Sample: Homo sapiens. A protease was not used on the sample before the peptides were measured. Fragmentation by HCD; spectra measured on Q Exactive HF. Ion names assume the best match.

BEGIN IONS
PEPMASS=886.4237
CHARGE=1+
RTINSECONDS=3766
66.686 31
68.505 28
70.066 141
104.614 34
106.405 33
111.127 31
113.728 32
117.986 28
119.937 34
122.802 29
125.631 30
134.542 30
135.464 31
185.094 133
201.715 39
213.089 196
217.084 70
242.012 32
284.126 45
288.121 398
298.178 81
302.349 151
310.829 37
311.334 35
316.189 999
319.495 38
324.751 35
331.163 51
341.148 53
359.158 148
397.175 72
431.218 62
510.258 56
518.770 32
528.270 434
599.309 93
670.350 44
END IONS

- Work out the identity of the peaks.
  y3 +PSL 316.189; y4 +D 431.218; y5 +P 528.270; y6 +A 599.309; y7 +A 670.350; b2 +SE 217.084; b3 +A 288.121; b4 +A 359.158; y3-H2O 298.178; y5-H2O 510.258; b4-H2O 341.148; a4 331.163; PS internal 185.094; PD internal 213.089; APD internal 284.126; PDPS internal 397.175; imm P 70.066

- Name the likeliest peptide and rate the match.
  SEAAPDPSL
ID confidence: 0.99

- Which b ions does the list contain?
  b2, b3 and b4.

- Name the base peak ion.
  m/z 316.189: y3, the last 3 residues (PSL), charge 1+.